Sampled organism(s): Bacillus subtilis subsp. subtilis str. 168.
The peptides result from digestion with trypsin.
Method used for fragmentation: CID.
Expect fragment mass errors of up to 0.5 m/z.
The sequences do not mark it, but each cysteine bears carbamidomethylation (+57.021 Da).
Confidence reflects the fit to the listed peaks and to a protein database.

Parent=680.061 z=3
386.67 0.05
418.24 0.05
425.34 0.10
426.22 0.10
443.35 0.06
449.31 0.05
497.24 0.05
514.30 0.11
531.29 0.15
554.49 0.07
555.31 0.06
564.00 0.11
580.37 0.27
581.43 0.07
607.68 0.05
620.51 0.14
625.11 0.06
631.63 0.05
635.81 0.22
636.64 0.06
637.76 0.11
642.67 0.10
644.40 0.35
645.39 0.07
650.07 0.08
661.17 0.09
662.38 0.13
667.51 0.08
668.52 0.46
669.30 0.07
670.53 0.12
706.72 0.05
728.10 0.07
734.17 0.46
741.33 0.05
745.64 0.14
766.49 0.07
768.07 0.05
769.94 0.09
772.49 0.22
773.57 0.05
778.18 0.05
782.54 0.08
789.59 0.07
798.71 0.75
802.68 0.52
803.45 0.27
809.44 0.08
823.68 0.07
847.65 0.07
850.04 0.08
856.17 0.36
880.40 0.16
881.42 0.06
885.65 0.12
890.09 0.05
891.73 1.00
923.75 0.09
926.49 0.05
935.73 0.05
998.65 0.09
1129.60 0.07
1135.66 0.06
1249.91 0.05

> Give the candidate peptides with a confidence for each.
QKADELNLQILKLINER
Confidence in the match: 99%
Could also be: none in contention

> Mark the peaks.
mz,ion
891.73,y15²⁺
798.71,y13²⁺
734.17,y12²⁺
668.52,y11-H2O²⁺ or b6-NH3
856.17,y14²⁺
644.40,y5
772.49,y6
531.29,y4
745.64,b13-H2O²⁺
620.51,y10²⁺
885.65,y7
564.00,y9²⁺
637.76,y16³⁺
514.30,y4-NH3
426.22,b4-NH3
425.34,b4-H2O
998.65,y8
923.75,b16-H2O²⁺
645.39,y5 M+1
1135.66,b10-H2O
773.57,y6 M+1
418.24,y3

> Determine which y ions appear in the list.
y3, y4, y5, y6, y7, y8, y9, y10, y12, y13, y14, y15 and y16.

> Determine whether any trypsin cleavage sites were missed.
Uncut after K2 and K12; total 2.

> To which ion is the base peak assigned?
The identity of the m/z 891.73 peak is y15²⁺: the last 15 residues (ADELNLQILKLINER), charge 2+.